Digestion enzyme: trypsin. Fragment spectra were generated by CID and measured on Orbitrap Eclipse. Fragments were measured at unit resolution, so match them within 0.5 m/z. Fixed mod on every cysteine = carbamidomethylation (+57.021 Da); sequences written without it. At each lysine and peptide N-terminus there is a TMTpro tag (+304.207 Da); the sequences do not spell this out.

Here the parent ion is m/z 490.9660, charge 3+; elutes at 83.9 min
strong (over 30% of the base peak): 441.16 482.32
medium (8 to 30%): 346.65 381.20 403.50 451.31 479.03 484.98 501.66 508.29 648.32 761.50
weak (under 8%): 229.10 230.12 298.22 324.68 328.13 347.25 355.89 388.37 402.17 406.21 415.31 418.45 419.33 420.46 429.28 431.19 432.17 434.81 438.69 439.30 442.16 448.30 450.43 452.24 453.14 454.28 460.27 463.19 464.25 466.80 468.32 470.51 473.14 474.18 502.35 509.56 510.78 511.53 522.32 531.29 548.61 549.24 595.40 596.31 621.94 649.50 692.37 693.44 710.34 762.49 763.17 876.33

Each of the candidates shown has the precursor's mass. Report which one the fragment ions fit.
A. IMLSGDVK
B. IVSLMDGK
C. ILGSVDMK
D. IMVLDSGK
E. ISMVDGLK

D, that is, IMVLDSGK. Matched b and y ion counts: 3 for A, 3 for B, 5 for C, 11 for D and 2 for E.

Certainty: near certain
Annotation: 298.22 [y3^2] | 346.65 [y4-H2O^2] | 355.89 [y4^2] | 381.20 [b4^2] | 403.50 [y5-H2O^2 or y5-NH3^2] | 438.69 [b5^2] | 451.31 [y1] | 452.24 [y1 iso1] | 482.32 [b6^2] | 484.98 [precursor-H2O^3] | 501.66 [b7-H2O^2] | 508.29 [y2] | 510.78 [b7^2] | 531.29 [b2-H2O] | 549.24 [b2] | 595.40 [y3] | 596.31 [y3 iso1] | 648.32 [b3] | 649.50 [b3 iso1] | 692.37 [y4-H2O] | 693.44 [y4-H2O iso1] | 710.34 [y4] | 761.50 [b4] | 762.49 [b4 iso1] | 876.33 [b5]